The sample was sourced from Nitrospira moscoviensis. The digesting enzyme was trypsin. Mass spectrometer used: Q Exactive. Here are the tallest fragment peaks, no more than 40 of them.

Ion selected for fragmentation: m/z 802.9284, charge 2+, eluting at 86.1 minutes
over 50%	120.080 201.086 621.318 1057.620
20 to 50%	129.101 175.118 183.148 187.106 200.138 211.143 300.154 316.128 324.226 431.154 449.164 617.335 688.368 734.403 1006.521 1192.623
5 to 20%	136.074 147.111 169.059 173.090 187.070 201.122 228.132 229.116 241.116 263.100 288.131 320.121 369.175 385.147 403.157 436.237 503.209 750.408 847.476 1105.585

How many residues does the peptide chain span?
A total of 16 residues.

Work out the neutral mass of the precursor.
First m/z − 1.00728, then × 2: 1603.842 Da.

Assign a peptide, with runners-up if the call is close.
EGFDVPLLIGGATTSK
Match probability: 99%
Competing matches: none close

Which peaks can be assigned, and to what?
m/z 1057.62: y11+
m/z 120.08: imm. F
m/z 621.32: y7+
m/z 431.15: b4-H2O+
m/z 324.23: int. PLL
m/z 449.16: b4+
m/z 734.40: y8+
m/z 211.14: int. PL
m/z 316.13: b3-H2O+
m/z 129.10: y1-H2O+
m/z 183.15: int. PL-CO
m/z 320.12: int. GFD
m/z 228.13: int. IGG
m/z 187.07: b2+
m/z 263.10: int. FD
m/z 847.48: y9+
m/z 173.09: int. AT
m/z 169.06: b2-H2O+
m/z 147.11: y1+
m/z 436.24: y4+

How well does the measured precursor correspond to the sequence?
The computed m/z is 802.9301; the error is therefore -2.2 ppm.

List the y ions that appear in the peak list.
y1, y4, y7, y8, y9 and y11.

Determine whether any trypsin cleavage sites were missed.
No missed sites.